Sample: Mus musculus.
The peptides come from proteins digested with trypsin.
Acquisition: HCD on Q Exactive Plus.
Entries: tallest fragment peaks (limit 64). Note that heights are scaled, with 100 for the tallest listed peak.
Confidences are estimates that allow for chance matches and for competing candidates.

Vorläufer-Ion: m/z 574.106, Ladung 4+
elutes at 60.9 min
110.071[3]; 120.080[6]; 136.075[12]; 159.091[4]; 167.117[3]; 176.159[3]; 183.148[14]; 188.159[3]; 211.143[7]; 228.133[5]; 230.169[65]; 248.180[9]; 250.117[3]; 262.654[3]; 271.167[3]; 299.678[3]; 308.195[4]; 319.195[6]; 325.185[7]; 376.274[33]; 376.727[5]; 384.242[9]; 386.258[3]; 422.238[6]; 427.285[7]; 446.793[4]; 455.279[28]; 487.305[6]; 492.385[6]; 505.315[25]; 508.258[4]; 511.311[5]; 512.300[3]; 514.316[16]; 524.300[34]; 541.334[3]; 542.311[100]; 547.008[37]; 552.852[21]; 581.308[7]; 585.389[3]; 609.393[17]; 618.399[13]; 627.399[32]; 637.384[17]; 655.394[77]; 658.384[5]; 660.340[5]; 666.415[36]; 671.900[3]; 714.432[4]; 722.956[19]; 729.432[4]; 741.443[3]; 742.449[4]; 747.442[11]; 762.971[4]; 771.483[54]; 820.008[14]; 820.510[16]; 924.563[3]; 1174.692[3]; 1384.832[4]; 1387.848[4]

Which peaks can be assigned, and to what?
183.148,LP-28 internal
211.143,LP internal
228.133,LN internal
230.169,cleaved tag
308.195,LPP internal
325.185,PLN internal
376.274,y1
384.242,b2
422.238,PPLN internal
427.285,a3
455.279,b3
487.305,y2-18
505.315,y2
514.316,a4
524.300,b4-18
542.311,b4
547.008,y10^3
552.852,y5^2
585.389,NLK[+229.1629] internal
609.393,y6^2
618.399,y3
627.399,a5
655.394,b5
666.415,y7^2
714.432,NLK[+229.1629]E internal
722.956,y8^2
729.432,y4-18
747.442,y4
762.971,y9-17^2
771.483,y9^2
820.008,y10^2
820.510,y10^2+i
924.563,PLNLK[+229.1629]E internal

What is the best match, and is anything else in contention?
[+229.1629]-PGASLPPLNLK[+229.1629]ELEK[+229.1629] 0.99

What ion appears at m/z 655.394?
m/z 655.394 is assigned as b5, that is, the first 5 residues (PGASL), charge 1+.

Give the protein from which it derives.
Pyruvate carboxylase, mitochondrial (Pc, Q05920), residues 978 to 992 (not unique: other genes encoding it, 1).

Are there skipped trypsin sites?
The number of missed sites is 1: after K11.